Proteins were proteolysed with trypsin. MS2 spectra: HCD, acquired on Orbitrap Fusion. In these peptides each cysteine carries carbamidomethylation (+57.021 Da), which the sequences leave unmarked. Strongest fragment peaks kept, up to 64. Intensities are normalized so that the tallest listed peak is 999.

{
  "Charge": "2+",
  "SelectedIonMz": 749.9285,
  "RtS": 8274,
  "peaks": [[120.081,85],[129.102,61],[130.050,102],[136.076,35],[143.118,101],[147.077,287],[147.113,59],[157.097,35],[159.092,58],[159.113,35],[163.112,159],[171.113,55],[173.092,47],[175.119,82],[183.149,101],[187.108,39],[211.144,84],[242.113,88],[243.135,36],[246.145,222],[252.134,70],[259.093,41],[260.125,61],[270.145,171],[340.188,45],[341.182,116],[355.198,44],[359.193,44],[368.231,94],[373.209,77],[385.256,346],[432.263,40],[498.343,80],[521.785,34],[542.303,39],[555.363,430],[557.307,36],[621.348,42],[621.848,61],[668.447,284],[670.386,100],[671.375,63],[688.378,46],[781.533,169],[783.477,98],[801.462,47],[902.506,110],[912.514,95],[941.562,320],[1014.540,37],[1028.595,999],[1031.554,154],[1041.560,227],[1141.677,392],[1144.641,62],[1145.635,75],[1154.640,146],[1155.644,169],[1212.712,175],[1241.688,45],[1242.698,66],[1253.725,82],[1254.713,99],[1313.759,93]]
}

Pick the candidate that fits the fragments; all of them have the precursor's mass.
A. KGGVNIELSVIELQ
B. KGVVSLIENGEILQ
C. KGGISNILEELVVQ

Answer: C (KGGISNILEELVVQ). Matched ions (b and y): 3 for A, 1 for B and 9 for C.

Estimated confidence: very high, 99%
Assignments: y1 (147.077), y2 (246.145), b6 (557.307), b7 (670.386), b8 (783.477), b9 (912.514), b10 (1041.560), b11 (1154.640), b12 (1253.725), y1-NH3 (130.050), b11 isotope (1155.644)